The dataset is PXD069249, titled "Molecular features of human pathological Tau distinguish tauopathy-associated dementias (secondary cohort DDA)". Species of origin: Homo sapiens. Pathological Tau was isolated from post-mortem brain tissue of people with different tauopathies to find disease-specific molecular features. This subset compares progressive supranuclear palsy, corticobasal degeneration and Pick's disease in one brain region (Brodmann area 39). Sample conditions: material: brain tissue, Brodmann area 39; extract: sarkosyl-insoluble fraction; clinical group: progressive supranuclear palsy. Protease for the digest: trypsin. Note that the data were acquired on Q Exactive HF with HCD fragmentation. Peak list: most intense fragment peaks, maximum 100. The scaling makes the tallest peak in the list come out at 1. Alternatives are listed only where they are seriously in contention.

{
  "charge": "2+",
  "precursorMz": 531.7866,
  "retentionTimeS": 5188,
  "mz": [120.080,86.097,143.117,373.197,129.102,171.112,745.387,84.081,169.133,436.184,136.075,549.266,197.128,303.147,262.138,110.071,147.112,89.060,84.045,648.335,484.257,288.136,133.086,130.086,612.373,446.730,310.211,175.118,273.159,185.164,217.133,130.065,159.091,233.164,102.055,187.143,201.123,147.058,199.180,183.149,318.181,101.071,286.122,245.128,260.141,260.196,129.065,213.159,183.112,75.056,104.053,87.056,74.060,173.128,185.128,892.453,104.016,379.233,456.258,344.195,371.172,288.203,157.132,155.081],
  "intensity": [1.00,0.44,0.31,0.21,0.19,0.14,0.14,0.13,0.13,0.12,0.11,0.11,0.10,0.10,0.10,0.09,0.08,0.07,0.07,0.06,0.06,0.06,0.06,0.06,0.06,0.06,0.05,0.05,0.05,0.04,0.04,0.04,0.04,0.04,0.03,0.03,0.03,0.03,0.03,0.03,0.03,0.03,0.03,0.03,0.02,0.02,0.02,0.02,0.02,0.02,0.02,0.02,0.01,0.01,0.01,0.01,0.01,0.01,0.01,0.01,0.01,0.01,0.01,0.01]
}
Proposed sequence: GIFPVLC[Propionamide]KD (very high, 99%)
Elemental formula: C49H79N11O13S
Mass error: +0.7 ppm
Explained intensity: 71%
Bonds covered: 6 of 8
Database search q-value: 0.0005
Protein match: Pyruvate kinase PKM (PKM, P14618)
Protein positions: 468-476
Protein's organism: Homo sapiens
Measured neutral mass: 1061.559 Da
Stretches of unproven order: G1-I2, K8-D9
Assigned peaks:
262.138,y2
436.184,y3
549.266,y4
648.335,y5
745.387,y6
373.197,y6++
892.453,y7
446.730,y7++
171.112,b2
318.181,b3
456.258,b8-H2O++
143.117,a2
169.133,internal PV-CO
185.164,internal VL-CO
197.128,internal PV
213.159,internal VL
217.133,internal FP-CO
245.128,internal FP
260.141,internal LC[Propionamide]-CO
288.136,internal LC[Propionamide]
303.147,internal C[Propionamide]K
310.211,internal PVL
344.195,internal FPV
484.257,internal PVLC[Propionamide]
84.081,imm K-NH3
86.097,imm L/I
120.080,imm F